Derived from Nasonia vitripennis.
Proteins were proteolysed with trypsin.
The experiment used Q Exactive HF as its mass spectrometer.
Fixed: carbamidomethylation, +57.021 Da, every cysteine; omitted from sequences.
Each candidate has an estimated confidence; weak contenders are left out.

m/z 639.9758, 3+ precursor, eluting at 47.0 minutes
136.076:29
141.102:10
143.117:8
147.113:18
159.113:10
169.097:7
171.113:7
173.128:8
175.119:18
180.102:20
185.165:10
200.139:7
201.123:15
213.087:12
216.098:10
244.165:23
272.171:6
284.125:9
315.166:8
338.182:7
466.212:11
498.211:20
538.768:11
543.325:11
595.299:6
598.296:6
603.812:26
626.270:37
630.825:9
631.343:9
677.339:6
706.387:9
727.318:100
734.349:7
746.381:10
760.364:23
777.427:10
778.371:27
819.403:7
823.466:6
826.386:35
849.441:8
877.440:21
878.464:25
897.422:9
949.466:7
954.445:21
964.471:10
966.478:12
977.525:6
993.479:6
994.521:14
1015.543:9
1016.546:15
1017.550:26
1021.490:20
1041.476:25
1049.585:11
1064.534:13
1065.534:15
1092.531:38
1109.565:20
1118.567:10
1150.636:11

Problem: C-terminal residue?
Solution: Arginine, R.

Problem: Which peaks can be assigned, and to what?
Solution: immonium Y = 136.08; internal-AV-28 = 143.12; internal-AV = 171.11; internal-TV-28 = 173.13; y1 = 175.12; internal-TV = 201.12; internal-SGA = 216.10; internal-VSGA = 315.17; y2 = 338.18; y3 = 498.21; y4 = 626.27; y5 = 727.32; b6-18 = 760.36; b6 = 778.37; y6 = 826.39; a7 = 849.44; b7 = 877.44; y7 = 897.42; y8 = 954.45; b8 = 964.47; b9 = 1021.49; y9 = 1041.48; a10 = 1064.53; a10+i = 1065.53; b10 = 1092.53

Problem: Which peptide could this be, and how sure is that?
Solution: EYRDLTVSGAVTQCYR - 99%

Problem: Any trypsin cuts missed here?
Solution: Cleavage did not occur after R3; the total is 1.

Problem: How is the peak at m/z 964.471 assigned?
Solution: What appears at m/z 964.471 is b8, namely the first 8 residues (EYRDLTVS), charge 1+.

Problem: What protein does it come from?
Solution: 60S ribosomal protein L18a (100122657, A0A7M7LJW8), residues 96 to 111.

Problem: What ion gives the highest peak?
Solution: The signal at m/z 727.318 corresponds to y5, namely the last 5 residues (TQCYR), charge 1+.